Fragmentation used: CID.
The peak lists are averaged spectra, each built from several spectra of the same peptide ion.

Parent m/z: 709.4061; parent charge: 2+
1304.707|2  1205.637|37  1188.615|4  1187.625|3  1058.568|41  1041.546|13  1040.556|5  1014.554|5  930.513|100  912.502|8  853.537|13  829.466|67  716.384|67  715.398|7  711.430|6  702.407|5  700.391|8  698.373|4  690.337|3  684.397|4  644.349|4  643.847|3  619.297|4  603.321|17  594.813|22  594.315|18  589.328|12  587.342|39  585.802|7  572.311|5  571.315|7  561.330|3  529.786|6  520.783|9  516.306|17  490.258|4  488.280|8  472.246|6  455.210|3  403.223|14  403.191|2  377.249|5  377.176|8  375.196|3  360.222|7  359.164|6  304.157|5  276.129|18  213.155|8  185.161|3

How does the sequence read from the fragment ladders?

The uncharged mass of the precursor at m/z 709.4061 (2+) is 1416.798 Da.

The y ladder begins at 19.018 (water plus a proton) and is read from the C-terminus:
y2 304.157: +285.139 = perhaps E + R, or V + W (order unknown)
y3 403.223: +99.066 = V
y4 516.306: +113.083 = L/I
y5 587.342: +71.036 = A
y6 716.384: +129.042 = E
y7 829.466: +113.082 = L/I
y8 930.513: +101.047 = T
y9 1058.568: +128.055 = Q
y10 1205.637: +147.069 = F
y11 1304.707: +99.070 = V
Remainder from the last y ion to MH+: 113.10 = L/I

b ladder, read from the N-terminal end, beginning with a proton (1.007):
b2 213.155: +212.148 = perhaps L/I + V (order unknown)
b3 360.222: +147.067 = F
b4 488.280: +128.058 = Q
b5 589.328: +101.048 = T
b6 702.407: +113.079 = L/I

Partial sequence: LVFQTLEALV<gap 285.139>. Any L could be I.

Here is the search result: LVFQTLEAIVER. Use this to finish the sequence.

ER accounts for the 285.139 gap (calc. 285.144).
Total: 1416.798 Da calculated, 1416.798 Da from the precursor.

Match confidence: almost certain, 99%
Peak assignments: 185.16 (a(2)+), 213.16 (b(2)+), 276.13 (FQ internal), 304.16 (y(2)+), 359.16 (FQT-H2O internal), 360.22 (b(3)+), 375.20 (VFQ internal), 377.18 (FQT internal), 403.22 (y(3)+), 488.28 (b(4)+), 490.26 (FQTL internal), 516.31 (y(4)+), 520.78 (y(9)-H2O++), 529.79 (y(9)++), 561.33 (a(5)+), 571.32 (b(5)-H2O+), 572.31 (b(5)-H2O+ M+1), 587.34 (y(5)+), 589.33 (b(5)+), 594.32 (y(10)-H2O++), 594.81 (y(10)-NH3++), 603.32 (y(10)++), 643.85 (y(11)-H2O++), 644.35 (y(11)-H2O++ M+1), 684.40 (b(6)-H2O+), 698.37 (y(6)-H2O+), 700.39 (parent-H2O++), 702.41 (b(6)+), 716.38 (y(6)+), 829.47 (y(7)+), 912.50 (y(8)-H2O+), 930.51 (y(8)+), 1040.56 (y(9)-H2O+), 1041.55 (y(9)-NH3+), 1058.57 (y(9)+), 1187.63 (y(10)-H2O+), 1188.62 (y(10)-NH3+), 1205.64 (y(10)+), 1304.71 (y(11)+)